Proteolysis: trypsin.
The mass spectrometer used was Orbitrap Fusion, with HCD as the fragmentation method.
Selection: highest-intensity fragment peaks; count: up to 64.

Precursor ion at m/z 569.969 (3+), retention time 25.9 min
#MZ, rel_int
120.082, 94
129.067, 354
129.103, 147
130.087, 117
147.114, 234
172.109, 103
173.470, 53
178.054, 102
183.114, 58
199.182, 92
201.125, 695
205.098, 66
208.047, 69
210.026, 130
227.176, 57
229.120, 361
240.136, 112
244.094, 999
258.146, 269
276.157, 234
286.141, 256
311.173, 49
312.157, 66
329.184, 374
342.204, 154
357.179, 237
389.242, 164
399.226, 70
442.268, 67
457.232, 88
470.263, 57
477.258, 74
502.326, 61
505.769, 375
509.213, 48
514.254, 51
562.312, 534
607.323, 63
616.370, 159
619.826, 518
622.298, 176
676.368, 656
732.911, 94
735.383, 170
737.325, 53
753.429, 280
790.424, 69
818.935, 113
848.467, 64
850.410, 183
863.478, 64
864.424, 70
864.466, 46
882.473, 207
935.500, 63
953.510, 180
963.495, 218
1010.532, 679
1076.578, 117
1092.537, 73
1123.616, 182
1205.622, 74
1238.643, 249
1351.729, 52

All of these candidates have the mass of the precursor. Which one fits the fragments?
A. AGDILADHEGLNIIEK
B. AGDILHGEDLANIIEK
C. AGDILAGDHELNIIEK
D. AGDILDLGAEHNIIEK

AGDILDLGAEHNIIEK, choice D.

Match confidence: 99%
Peak annotations: y1 at 147.114 | y2 at 276.157 | y3 at 389.242 | y4 at 502.326 | y5 at 616.370 | y6 at 753.429 | y7 at 882.473 | y8 at 953.510 | y8++ at 477.258 | y9 at 1010.532 | y9++ at 505.769 | y10 at 1123.616 | y10++ at 562.312 | y11 at 1238.643 | y11++ at 619.826 | y12 at 1351.729 | y12++ at 676.368 | y13++ at 732.911 | y14++ at 790.424 | y15++ at 818.935 | b2 at 129.067 | b3 at 244.094 | b4 at 357.179 | b5 at 470.263 | b11 at 1092.537 | y1-H2O at 129.103 | y1-NH3 at 130.087 | y2-H2O at 258.146 | y7-H2O at 864.466 | y8-H2O at 935.500 | a4 at 329.184 | a5 at 442.268 | internal IL-CO at 199.182 | internal DI-CO at 201.125 | internal IL at 227.176 | internal DI at 229.120 | internal GDI at 286.141 | internal DIL at 342.204 | internal GDIL at 399.226 | internal DILD at 457.232